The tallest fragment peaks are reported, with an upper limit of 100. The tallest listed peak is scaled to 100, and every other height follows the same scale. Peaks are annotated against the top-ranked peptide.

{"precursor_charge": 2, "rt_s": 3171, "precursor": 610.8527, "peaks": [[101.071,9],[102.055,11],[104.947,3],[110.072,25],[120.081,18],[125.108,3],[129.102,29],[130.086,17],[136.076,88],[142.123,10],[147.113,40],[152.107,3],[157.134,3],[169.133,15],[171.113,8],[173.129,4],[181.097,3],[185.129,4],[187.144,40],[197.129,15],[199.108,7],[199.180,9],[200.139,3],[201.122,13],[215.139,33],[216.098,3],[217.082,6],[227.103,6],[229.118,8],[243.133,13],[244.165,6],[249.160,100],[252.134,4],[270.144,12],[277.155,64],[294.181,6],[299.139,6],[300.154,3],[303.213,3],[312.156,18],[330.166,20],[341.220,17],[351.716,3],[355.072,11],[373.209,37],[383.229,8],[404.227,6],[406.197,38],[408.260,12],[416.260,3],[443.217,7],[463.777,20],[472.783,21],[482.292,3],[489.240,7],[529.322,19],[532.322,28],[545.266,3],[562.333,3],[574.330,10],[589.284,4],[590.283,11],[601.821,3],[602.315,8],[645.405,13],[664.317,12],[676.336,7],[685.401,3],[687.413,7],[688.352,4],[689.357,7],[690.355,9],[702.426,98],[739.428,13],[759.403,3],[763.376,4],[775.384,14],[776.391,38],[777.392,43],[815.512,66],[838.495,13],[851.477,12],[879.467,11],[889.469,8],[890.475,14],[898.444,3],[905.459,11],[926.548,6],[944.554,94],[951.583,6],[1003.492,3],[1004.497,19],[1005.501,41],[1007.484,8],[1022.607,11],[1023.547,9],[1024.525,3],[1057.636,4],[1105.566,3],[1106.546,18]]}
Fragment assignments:
101.071 Imm-Q
102.055 Imm-E
129.102 y(1)-18
130.086 y(1)-17
136.076 Imm-Y
147.113 y(1)
171.113 internal LG
187.144 internal IT-28
197.129 internal IT-18
215.139 internal IT
243.133 internal LE
249.160 a(2)
277.155 b(2)
300.154 internal ELG
303.213 y(2)
351.716 y(6)^2
406.197 b(3)
408.260 y(7)^2
463.777 y(8)-18^2
472.783 y(8)^2
529.322 y(9)^2
532.322 y(4)
645.405 y(5)
685.401 y(6)-17
702.426 y(6)
815.512 y(7)
926.548 y(8)-18
944.554 y(8)
1057.636 y(9)
Candidate peptides: {"YLELGITQRK": 0.99}
Calculated mass: 1219.6925 Da; Cleavages seen: 8 of 9; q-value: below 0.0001; Protein: Protein bassoon (Bsn, O88737); Residues: 2987-2996; Protein's organism: Mus musculus; Order not fixed by the main ion series: T7-Q8

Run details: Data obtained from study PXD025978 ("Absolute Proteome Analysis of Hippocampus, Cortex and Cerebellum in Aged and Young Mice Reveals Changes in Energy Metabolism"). Source organism: Mus musculus. Sample conditions: strain: C57BL/10J; extract: SDS lysate, MED FASP LysC and trypsin digest. Enzymatic digestion was performed using trypsin. The measurements used Q Exactive HF as the mass spectrometer and HCD for fragmentation.